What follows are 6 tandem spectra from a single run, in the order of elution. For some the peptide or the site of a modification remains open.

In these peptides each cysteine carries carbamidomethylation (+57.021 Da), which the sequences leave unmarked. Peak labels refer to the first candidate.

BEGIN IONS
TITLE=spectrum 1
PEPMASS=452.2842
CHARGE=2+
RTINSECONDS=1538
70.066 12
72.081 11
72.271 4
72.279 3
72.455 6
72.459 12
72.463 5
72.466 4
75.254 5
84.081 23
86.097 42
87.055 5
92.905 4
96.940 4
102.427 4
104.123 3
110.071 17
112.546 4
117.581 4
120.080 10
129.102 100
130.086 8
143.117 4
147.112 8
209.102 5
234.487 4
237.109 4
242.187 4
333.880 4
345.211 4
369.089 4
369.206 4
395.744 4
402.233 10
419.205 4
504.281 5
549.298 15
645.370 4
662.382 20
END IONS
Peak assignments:
- y1 +K, 147.112
- y3 +PT, 345.211
- y4 +G, 402.233
- y5 +F, 549.298
- y6 +I, 662.382
- y7++ +K, 395.744
- b2 +LK, 242.187
- y1-H2O, 129.102
- y1-NH3, 130.086
- P immonium, 70.066
- K-NH3 immonium, 84.081
- L/I immonium, 86.097
- F immonium, 120.080
Ranking: {"LKIFGPTK": "very high"}

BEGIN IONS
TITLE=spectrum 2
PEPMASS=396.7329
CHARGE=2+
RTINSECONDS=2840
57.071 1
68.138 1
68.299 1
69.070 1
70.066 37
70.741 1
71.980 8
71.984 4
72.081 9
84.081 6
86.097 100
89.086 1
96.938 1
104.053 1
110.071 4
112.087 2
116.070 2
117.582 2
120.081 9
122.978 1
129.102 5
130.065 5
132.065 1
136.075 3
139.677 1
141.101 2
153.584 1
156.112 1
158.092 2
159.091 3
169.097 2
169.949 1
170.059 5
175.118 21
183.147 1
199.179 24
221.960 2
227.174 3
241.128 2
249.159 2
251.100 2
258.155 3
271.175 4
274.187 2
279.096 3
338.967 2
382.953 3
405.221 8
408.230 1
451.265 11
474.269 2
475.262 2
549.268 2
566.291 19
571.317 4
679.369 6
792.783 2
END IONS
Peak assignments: -
Ranking: no confident match

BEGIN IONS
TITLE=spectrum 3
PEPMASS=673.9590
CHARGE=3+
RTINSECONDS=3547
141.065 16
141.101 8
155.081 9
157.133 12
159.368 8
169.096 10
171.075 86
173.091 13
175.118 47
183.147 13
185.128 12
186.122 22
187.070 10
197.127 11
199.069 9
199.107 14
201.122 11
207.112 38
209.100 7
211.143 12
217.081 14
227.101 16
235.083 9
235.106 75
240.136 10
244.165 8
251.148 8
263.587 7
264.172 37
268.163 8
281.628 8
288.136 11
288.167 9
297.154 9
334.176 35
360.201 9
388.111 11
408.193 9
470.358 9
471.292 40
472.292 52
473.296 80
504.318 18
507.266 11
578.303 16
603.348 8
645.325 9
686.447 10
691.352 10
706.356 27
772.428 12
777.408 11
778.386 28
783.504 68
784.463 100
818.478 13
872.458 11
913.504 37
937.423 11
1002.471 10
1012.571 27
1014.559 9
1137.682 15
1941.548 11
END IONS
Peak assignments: -
Ranking: not identified

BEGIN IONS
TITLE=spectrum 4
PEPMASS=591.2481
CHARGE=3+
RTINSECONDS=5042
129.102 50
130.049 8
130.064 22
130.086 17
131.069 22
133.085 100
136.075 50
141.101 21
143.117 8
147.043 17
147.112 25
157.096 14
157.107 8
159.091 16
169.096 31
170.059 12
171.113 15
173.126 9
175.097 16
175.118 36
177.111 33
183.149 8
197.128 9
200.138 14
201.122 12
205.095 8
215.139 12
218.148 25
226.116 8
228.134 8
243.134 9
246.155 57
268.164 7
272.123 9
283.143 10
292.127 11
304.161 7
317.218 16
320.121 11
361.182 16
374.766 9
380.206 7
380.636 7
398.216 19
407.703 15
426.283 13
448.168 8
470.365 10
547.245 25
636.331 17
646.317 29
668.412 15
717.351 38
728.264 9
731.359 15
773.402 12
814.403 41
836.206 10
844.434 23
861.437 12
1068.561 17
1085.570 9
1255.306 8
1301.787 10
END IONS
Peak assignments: -
Ranking: unassigned
Some peaks fit a peptide that may have been co-isolated: LFHFIDALPAVADDAR, 3+, precursor 590.97. Ions: y1 175.118, y2 246.155, y3 361.182, b3 398.216, y5 547.245, y6 646.317, y7 717.351, b6 773.402, y8 814.403, b7 844.434

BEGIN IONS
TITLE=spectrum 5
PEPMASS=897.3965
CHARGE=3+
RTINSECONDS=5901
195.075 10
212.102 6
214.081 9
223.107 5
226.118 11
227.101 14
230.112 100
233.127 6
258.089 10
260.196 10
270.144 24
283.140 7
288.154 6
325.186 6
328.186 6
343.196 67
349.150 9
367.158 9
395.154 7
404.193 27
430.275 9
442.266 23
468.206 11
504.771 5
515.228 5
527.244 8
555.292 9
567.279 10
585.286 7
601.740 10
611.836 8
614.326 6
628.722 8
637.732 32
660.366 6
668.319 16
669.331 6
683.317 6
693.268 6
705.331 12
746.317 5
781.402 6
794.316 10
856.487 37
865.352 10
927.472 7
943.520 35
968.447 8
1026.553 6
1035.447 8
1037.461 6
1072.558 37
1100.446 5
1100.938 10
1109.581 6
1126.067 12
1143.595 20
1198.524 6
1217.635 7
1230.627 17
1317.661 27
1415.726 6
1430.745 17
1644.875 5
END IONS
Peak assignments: -
Ranking: no reliable match

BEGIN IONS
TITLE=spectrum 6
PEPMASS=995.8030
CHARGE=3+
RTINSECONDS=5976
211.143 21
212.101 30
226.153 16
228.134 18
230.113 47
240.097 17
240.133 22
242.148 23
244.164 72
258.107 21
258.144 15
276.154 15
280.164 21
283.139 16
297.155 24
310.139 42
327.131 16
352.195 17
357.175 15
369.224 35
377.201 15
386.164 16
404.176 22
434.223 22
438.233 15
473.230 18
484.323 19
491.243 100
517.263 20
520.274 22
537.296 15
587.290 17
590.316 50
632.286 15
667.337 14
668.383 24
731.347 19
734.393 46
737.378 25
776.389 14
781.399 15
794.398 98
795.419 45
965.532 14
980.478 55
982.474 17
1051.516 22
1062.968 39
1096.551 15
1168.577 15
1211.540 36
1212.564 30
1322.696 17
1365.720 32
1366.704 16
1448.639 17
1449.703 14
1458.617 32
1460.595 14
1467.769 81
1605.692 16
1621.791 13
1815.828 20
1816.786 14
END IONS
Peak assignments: -
Ranking: no confident match
Some peaks fit a peptide that may have been co-isolated: SSTQLDVKPPDPLFSCCAWGFVGGTEK, 3+, precursor 995.13. Ions: y2 276.154, y3 377.201, b4 404.176, y4 434.223, y5 491.243, b5 517.263, y6 590.316, b6 632.286, y7 737.378, y9 980.478, y10 1051.516, b11 1168.577, y13 1458.617, y14 1605.692, y16 1815.828

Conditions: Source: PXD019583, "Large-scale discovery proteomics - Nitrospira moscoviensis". The analysed material came from Nitrospira moscoviensis. The digesting enzyme was trypsin. Acquisition was done on Q Exactive.